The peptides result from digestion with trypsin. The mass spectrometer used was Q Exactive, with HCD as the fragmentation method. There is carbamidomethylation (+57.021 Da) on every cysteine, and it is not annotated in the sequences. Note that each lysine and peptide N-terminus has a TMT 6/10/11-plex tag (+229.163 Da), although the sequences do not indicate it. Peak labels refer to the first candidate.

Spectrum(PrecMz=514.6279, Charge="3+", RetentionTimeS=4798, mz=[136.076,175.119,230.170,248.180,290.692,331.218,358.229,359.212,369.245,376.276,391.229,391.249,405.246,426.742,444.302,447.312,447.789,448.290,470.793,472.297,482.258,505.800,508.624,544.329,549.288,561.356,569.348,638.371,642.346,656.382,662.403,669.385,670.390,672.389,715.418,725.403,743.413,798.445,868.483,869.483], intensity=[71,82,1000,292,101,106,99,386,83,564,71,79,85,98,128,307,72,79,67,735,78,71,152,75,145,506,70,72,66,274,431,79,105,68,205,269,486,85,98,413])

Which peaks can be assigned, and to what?
376.276: y1 | 447.312: y2 | 561.356: y3 | 662.403: y4 | 359.212: b1 | 472.297: b2 | 569.348: b3 | 656.382: b4 | 743.413: b5 | 544.329: y3-NH3 | 391.229: y5-H2O^2+ | 868.483: y6-H2O | 638.371: b4-H2O | 725.403: b5-H2O | 482.258: b7-H2O^2+ | 331.218: a1 | 444.302: a2 | 715.418: a5 | 508.624: prec-H2O^3+ | 230.170: intact tag

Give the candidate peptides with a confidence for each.
* ELPSSHTNAK (99%)

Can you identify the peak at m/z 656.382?
The peak at m/z 656.382 comes from b4, that is, the first 4 residues (ELPS), charge 1+.

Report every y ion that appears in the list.
y1, y2, y3 and y4.